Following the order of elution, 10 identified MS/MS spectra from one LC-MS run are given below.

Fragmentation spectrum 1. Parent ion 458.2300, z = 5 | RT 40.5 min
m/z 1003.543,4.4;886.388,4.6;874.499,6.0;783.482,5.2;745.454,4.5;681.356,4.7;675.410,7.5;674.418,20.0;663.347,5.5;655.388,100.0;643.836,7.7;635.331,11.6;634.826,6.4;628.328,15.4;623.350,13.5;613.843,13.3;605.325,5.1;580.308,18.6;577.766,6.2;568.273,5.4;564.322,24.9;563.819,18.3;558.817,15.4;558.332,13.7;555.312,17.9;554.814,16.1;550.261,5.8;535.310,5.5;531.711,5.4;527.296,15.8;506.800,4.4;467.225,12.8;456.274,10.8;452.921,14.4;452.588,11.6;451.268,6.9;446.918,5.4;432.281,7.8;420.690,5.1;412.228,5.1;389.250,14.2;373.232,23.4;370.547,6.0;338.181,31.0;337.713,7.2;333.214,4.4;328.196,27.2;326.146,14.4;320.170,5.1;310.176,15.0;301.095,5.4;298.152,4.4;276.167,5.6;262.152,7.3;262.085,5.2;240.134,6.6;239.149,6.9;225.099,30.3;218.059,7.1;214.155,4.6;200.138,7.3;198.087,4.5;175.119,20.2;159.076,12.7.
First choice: ISHLETC(+57.02)GTC(+57.02)GGTGAKPGTRPK as its M+2 isotope [almost certain]
Mods: carbamidomethylation on C7 and carbamidomethylation on C10; Calculated mass: 2284.1052 Da; Share of listed intensity explained: 55%; Residues the ladder does not order: I1-H3, C7-T9, G14-A15, G18-K22
Fragment matches: [(558.332, "y(5)"), (655.388, "y(6)"), (328.196, "y(6)^2+"), (783.482, "y(7)"), (456.274, "y(9)^2+"), (506.800, "y(10)^2+"), (535.310, "y(11)^2+"), (563.819, "y(12)^2+"), (643.836, "y(13)^2+"), (338.181, "b(3)"), (451.268, "b(4)"), (580.308, "b(5)"), (681.356, "b(6)"), (554.814, "y(12)-18^2+"), (555.312, "y(12)-17^2+"), (634.826, "y(13)-18^2+"), (635.331, "y(13)-17^2+"), (320.170, "b(3)-18"), (663.347, "b(6)-18"), (159.076, "int GT"), (200.138, "int AK"), (218.059, "int C(+57.02)G"), (225.099, "int SH"), (262.085, "int TC(+57.02)"), (412.228, "int PGTR"), (467.225, "int SHLE"), (564.322, "y(12)^2+ isotope")]

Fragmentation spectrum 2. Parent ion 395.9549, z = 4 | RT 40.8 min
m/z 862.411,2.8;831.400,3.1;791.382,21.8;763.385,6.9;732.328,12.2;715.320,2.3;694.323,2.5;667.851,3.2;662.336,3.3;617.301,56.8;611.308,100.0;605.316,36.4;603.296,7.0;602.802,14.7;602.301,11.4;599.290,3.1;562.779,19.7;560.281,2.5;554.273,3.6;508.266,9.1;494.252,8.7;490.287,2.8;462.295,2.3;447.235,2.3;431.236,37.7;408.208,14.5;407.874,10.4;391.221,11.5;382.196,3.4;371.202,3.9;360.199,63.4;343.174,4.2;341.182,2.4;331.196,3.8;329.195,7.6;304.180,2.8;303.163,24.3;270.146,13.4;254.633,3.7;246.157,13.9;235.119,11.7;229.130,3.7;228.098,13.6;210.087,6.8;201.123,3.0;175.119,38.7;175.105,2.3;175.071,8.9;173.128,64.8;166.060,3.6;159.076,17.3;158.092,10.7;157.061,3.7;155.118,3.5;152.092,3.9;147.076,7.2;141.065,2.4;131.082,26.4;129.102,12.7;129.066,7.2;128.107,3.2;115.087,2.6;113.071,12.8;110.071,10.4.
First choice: ASSIPHRVN(+0.98)GEAGGAR as its M+1 isotope [highly likely]
Mods: deamidation on N9; Calculated mass: 1578.7863 Da; Share of listed intensity explained: 79%; Residues the ladder does not order: A1-S2
Fragment matches: [(175.119, "y(1)"), (246.157, "y(2)"), (152.092, "y(3)^2+"), (360.199, "y(4)"), (431.236, "y(5)"), (560.281, "y(6)"), (617.301, "y(7)"), (732.328, "y(8)"), (831.400, "y(9)"), (494.252, "y(10)^2+"), (562.779, "y(11)^2+"), (611.308, "y(12)^2+"), (407.874, "y(12)^3+"), (667.851, "y(13)^2+"), (159.076, "b(2)"), (158.092, "y(1)-17"), (229.130, "y(2)-17"), (343.174, "y(4)-17"), (599.290, "y(7)-18"), (554.273, "y(11)-17^2+"), (141.065, "b(2)-18"), (228.098, "b(3)-18"), (341.182, "b(4)-18"), (131.082, "a(2)"), (129.066, "int AG"), (147.076, "int SS-28"), (157.061, "int SS-18"), (173.128, "int SI-28"), (175.071, "int SS"), (201.123, "int SI"), (235.119, "int PH"), (371.202, "int RVN(+0.98)"), (391.221, "int PHR"), (490.287, "int PHRV"), (508.266, "int HRVN(+0.98)"), (605.316, "int PHRVN(+0.98)"), (662.336, "int PHRVN(+0.98)G"), (110.071, "imm(H)"), (408.208, "y(12)^3+ isotope")]

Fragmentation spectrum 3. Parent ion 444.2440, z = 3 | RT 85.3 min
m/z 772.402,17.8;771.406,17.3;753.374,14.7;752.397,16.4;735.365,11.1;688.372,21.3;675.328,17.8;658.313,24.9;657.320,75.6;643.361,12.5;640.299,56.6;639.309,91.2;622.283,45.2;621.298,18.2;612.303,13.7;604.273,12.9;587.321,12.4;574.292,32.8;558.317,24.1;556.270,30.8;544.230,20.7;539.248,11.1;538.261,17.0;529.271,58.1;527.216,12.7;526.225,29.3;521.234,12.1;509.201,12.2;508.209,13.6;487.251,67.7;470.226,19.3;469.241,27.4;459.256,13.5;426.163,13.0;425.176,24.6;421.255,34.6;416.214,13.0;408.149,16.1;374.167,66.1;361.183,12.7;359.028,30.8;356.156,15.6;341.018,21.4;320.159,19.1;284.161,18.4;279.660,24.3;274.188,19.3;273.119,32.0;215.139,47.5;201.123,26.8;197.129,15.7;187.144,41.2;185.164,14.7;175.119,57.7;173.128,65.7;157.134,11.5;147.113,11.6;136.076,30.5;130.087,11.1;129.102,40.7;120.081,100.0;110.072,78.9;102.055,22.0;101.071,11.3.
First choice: RIGSDLEHFVR as its M+2 isotope [almost certain]
Mods: none; Calculated mass: 1327.6997 Da; Share of listed intensity explained: 24%; Residues the ladder does not order: R1-D5, L6-E7
Fragment matches: [(175.119, "y(1)"), (274.188, "y(2)"), (421.255, "y(3)"), (558.317, "y(4)"), (279.660, "y(4)^2+"), (529.271, "b(5)"), (771.406, "b(7)"), (102.055, "imm(E)"), (110.072, "imm(H)"), (120.081, "imm(F)")]

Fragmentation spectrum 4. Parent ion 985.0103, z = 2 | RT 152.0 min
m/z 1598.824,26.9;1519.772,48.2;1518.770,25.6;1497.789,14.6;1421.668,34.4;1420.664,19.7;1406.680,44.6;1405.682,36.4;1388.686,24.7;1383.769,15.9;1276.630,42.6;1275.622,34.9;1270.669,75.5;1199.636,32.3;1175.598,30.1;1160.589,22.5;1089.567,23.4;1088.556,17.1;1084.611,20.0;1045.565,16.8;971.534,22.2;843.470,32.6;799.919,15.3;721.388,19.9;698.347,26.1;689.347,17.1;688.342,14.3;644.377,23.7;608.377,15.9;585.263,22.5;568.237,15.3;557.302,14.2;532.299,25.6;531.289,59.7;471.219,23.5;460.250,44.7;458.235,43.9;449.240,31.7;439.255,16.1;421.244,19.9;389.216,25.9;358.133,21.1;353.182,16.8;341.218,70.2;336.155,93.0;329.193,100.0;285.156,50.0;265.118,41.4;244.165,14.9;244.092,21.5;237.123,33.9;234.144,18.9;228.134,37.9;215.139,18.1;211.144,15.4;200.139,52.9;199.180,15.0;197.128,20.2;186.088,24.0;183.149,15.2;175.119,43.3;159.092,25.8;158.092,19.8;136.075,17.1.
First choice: TYAIIETSGTQ(+0.98)IMVEPGR as its M+2 isotope [highly likely]
Mods: deamidation on Q11; Calculated mass: 1965.9717 Da; Share of listed intensity explained: 38%; Residues the ladder does not order: T1-Y2, T7-S8, G9-I12, P16-G17
Fragment matches: [(175.119, "y(1)"), (329.193, "y(3)"), (458.235, "y(4)"), (557.302, "y(5)"), (688.342, "y(6)"), (1088.556, "y(10)"), (1276.630, "y(12)"), (1405.682, "y(13)"), (1518.770, "y(14)"), (265.118, "b(2)"), (336.155, "b(3)"), (449.240, "b(4)"), (158.092, "y(1)-17"), (237.123, "a(2)"), (421.244, "a(4)"), (136.075, "imm(Y)"), (689.347, "y(6) isotope"), (1089.567, "y(10) isotope"), (1406.680, "y(13) isotope"), (1519.772, "y(14) isotope")]

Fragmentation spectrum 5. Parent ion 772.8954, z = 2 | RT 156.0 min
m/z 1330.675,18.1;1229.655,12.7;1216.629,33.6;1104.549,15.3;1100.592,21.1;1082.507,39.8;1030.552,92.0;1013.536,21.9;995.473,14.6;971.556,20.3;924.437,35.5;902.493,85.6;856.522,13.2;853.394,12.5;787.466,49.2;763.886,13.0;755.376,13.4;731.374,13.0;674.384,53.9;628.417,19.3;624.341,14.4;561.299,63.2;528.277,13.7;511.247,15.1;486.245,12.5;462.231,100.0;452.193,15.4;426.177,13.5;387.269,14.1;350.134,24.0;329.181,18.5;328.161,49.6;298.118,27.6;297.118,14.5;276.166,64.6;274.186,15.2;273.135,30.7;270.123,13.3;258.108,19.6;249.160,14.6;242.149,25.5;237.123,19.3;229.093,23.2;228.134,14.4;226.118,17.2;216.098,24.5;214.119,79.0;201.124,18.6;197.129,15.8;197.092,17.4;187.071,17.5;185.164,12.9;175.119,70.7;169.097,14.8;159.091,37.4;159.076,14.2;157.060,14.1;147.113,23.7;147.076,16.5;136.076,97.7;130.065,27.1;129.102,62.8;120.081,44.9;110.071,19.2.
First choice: EWQEDEVQLLVR as its M+1 isotope [highly likely]
Mods: none; Calculated mass: 1542.7678 Da; Share of listed intensity explained: 14%; Residues the ladder does not order: E1-Q3, E6-V7, Q8-L9
Fragment matches: [(175.119, "y(1)"), (274.186, "y(2)"), (387.269, "y(3)"), (628.417, "y(5)"), (856.522, "y(7)"), (971.556, "y(8)"), (1100.592, "y(9)"), (298.118, "b(2)-18"), (426.177, "b(3)-18"), (763.886, "prec-17^2+"), (159.091, "imm(W)")]

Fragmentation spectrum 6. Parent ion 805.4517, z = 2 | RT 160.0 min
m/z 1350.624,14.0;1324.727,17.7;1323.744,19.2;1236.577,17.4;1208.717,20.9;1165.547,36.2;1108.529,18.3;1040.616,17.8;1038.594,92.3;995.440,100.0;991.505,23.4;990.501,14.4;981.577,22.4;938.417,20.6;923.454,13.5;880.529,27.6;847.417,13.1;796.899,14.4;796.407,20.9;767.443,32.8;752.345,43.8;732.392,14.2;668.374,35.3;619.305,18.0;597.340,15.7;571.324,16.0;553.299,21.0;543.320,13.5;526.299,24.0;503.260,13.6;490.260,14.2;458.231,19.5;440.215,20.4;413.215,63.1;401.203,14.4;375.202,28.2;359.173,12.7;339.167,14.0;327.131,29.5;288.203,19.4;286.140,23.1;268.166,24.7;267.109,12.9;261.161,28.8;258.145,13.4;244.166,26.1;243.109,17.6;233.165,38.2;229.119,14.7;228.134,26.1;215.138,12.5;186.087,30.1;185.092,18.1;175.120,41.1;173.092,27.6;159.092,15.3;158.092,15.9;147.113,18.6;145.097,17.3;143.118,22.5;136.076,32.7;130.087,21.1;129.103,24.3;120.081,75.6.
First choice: ATLDGLGTLVAAIHEK as its M+1 isotope [almost certain]
Mods: none; Calculated mass: 1607.8883 Da; Share of listed intensity explained: 38%; Residues the ladder does not order: A1-T2, H14-E15
Fragment matches: [(147.113, "y(1)"), (413.215, "y(3)"), (526.299, "y(4)"), (597.340, "y(5)"), (668.374, "y(6)"), (767.443, "y(7)"), (880.529, "y(8)"), (981.577, "y(9)"), (1038.594, "y(10)"), (1323.744, "y(13)"), (173.092, "b(2)"), (401.203, "b(4)"), (458.231, "b(5)"), (129.103, "y(1)-18"), (130.087, "y(1)-17"), (258.145, "y(2)-18"), (268.166, "b(3)-18"), (440.215, "b(5)-18"), (553.299, "b(6)-18"), (145.097, "a(2)"), (228.134, "int GLG"), (286.140, "int LDG")]

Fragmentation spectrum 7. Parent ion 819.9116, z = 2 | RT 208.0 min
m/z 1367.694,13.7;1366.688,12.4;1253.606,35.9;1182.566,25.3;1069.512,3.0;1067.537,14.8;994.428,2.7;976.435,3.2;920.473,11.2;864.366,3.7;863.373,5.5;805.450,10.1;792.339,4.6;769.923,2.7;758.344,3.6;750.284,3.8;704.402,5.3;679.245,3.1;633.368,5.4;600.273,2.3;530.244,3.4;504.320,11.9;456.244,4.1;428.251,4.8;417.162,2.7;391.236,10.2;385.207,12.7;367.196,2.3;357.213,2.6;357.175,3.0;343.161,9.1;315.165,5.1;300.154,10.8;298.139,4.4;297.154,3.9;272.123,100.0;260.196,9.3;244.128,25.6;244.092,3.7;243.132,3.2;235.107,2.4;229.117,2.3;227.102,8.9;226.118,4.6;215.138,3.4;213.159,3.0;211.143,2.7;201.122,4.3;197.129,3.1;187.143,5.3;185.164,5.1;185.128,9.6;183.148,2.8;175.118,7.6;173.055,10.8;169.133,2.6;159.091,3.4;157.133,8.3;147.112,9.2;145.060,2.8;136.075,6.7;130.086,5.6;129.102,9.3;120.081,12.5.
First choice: DGVIADFDTAELMLK as its M+1 isotope [almost certain]
Mods: none; Calculated mass: 1636.8018 Da; Share of listed intensity explained: 76%; Residues the ladder does not order: D1-G2
Fragment matches: [(147.112, "y(1)"), (260.196, "y(2)"), (391.236, "y(3)"), (504.320, "y(4)"), (633.368, "y(5)"), (704.402, "y(6)"), (805.450, "y(7)"), (920.473, "y(8)"), (1067.537, "y(9)"), (1182.566, "y(10)"), (1253.606, "y(11)"), (1366.688, "y(12)"), (173.055, "b(2)"), (272.123, "b(3)"), (385.207, "b(4)"), (456.244, "b(5)"), (129.102, "y(1)-18"), (130.086, "y(1)-17"), (367.196, "b(4)-18"), (145.060, "a(2)"), (244.128, "a(3)"), (357.213, "a(4)"), (428.251, "a(5)"), (157.133, "int IA-28"), (185.128, "int IA"), (185.164, "int VI-28"), (213.159, "int VI"), (215.138, "int EL-28"), (243.132, "int EL"), (300.154, "int IAD"), (417.162, "int DTAE"), (120.081, "imm(F)"), (1367.694, "y(12) isotope")]

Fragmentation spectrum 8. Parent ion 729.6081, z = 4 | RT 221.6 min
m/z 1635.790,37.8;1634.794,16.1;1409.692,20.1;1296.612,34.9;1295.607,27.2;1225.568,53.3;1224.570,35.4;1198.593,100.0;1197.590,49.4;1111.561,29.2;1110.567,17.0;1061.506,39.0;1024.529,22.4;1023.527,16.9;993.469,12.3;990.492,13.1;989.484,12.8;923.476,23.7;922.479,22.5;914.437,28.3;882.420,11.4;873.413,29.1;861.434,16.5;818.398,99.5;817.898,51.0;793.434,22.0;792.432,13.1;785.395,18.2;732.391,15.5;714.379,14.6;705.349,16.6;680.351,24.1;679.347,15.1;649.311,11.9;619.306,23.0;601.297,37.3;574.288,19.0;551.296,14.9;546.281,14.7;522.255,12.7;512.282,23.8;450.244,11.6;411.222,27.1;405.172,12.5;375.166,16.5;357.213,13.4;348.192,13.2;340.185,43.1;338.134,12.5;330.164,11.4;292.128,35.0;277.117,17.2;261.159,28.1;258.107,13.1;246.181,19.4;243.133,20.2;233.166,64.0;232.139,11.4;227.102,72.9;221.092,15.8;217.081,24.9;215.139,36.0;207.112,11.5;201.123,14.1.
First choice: AGFETLIEAGYQPELAYFEC(+57.02)LHEVK as its M+1 isotope [highly likely]; else AGFETLIEAGYQ(+0.98)PELAYFEC(+57.02)LHEVK [less likely]
Mods: carbamidomethylation on C20; Calculated mass: 2913.3895 Da; Share of listed intensity explained: 50%; Residues the ladder does not order: A1-E4, T5-L6, A9-G10, Y11-Q12, P13-L15, C20-L21, H22-E23, V24-K25
Fragment matches for the leading candidate: [(246.181, "y(2)"), (512.282, "y(4)"), (785.395, "y(6)"), (914.437, "y(7)"), (1061.506, "y(8)"), (1224.570, "y(9)"), (1295.607, "y(10)"), (1634.794, "y(13)"), (817.898, "y(13)^2+"), (405.172, "b(4)"), (619.306, "b(6)"), (732.391, "b(7)"), (861.434, "b(8)"), (989.484, "b(10)"), (357.213, "y(3)-18"), (522.255, "y(8)-18^2+"), (873.413, "y(14)-17^2+"), (601.297, "b(6)-18"), (714.379, "b(7)-18"), (258.107, "int EAG"), (292.128, "int AGY"), (340.185, "int PEL"), (348.192, "int LAY"), (411.222, "int PELA"), (574.288, "int PELAY"), (818.398, "y(13)^2+ isotope"), (990.492, "b(10) isotope"), (1225.568, "y(9) isotope"), (1296.612, "y(10) isotope"), (1635.790, "y(13) isotope")]

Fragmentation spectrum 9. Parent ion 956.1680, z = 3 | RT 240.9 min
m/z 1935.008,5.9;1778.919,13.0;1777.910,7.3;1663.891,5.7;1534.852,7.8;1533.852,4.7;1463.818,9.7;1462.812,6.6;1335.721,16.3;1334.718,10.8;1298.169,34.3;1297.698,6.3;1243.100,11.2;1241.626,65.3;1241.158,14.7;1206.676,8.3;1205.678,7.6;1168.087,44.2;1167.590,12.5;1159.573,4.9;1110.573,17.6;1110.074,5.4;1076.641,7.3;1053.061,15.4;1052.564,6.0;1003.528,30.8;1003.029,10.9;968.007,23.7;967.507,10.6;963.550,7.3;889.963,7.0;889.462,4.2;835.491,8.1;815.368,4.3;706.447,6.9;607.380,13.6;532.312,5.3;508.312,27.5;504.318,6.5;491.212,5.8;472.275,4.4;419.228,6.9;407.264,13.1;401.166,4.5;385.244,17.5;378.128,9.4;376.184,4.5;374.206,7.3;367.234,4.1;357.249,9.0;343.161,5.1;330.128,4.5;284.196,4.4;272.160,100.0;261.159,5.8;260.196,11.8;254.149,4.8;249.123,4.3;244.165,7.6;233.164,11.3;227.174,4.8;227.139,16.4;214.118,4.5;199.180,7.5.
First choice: TGVVFDDVAGIEEAKEELQEVVTFLK as its M+1 isotope [highly likely]
Mods: none; Calculated mass: 2864.4695 Da; Share of listed intensity explained: 21%; Residues the ladder does not order: T1-E13, L25-K26
Fragment matches: [(260.196, "y(2)"), (407.264, "y(3)"), (508.312, "y(4)"), (607.380, "y(5)"), (706.447, "y(6)"), (835.491, "y(7)"), (963.550, "y(8)"), (1076.641, "y(9)"), (1205.678, "y(10)"), (1334.718, "y(11)"), (1462.812, "y(12)"), (1533.852, "y(13)"), (1206.676, "y(10) isotope"), (1335.721, "y(11) isotope"), (1463.818, "y(12) isotope"), (1534.852, "y(13) isotope")]

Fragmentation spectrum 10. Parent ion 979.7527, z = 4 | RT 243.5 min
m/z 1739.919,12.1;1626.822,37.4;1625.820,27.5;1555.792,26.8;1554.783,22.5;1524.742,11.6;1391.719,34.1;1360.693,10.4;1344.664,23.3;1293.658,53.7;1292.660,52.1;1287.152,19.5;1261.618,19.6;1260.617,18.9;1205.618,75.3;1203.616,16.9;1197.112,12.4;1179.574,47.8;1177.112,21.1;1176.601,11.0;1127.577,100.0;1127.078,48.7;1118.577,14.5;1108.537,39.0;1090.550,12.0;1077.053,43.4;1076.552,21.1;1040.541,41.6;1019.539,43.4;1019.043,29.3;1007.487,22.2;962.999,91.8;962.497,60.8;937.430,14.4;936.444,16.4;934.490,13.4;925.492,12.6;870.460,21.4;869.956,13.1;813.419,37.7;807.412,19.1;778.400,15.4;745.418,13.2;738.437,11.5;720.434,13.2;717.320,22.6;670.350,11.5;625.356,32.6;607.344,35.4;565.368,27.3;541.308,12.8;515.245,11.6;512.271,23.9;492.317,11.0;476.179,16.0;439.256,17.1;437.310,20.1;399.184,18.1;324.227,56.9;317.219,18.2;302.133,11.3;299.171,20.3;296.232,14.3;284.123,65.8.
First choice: DSVPLILQSC(+57.02)LDYGVTDLGQIAYVLATAEHESHLGK as its M+3 isotope [highly likely]; else DSVPLILQSC(+57.02)LDYGVTDLGQ(+0.98)IAYVLATAEHESHLGK as its M+2 isotope [less likely]
Mods: carbamidomethylation on C10; Calculated mass: 3911.9615 Da; Share of listed intensity explained: 76%; Residues the ladder does not order: D1-V3, Q8-G14, G19-Q20, S32-H33, L34-K36
Fragment matches for the leading candidate: [(317.219, "y(3)"), (541.308, "y(5)"), (670.350, "y(6)"), (807.412, "y(7)"), (936.444, "y(8)"), (1007.487, "y(9)"), (1108.537, "y(10)"), (1179.574, "y(11)"), (1292.660, "y(12)"), (1391.719, "y(13)"), (1554.783, "y(14)"), (1625.820, "y(15)"), (813.419, "y(15)^2+"), (869.956, "y(16)^2+"), (962.497, "y(18)^2+"), (1019.043, "y(19)^2+"), (1076.552, "y(20)^2+"), (1127.078, "y(21)^2+"), (1176.601, "y(22)^2+"), (302.133, "b(3)"), (399.184, "b(4)"), (512.271, "b(5)"), (625.356, "b(6)"), (738.437, "b(7)"), (1118.577, "y(21)-17^2+"), (284.123, "b(3)-18"), (607.344, "b(6)-18"), (720.434, "b(7)-18"), (299.171, "int LGQ"), (324.227, "int PLI"), (437.310, "int PLIL"), (476.179, "int SC(+57.02)LD"), (565.368, "int PLILQ"), (870.460, "y(16)^2+ isotope"), (962.999, "y(18)^2+ isotope"), (1019.539, "y(19)^2+ isotope"), (1077.053, "y(20)^2+ isotope"), (1127.577, "y(21)^2+ isotope"), (1177.112, "y(22)^2+ isotope"), (1293.658, "y(12) isotope"), (1555.792, "y(14) isotope"), (1626.822, "y(15) isotope")]

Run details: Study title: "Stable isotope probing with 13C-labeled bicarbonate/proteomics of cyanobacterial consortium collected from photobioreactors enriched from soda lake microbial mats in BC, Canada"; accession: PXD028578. Recorded for this sample: organism: cyanobacterial consortium (Candidatus Phormidium alkaliphilum with heterotrophic bacteria); material: cell pellet; treatment: 13C-bicarbonate (2% 13C); setting: stirred photobioreactor, 16:8 h light:dark. The digest was prepared with trypsin. The instrument was Q Exactive, and the fragmentation method was HCD.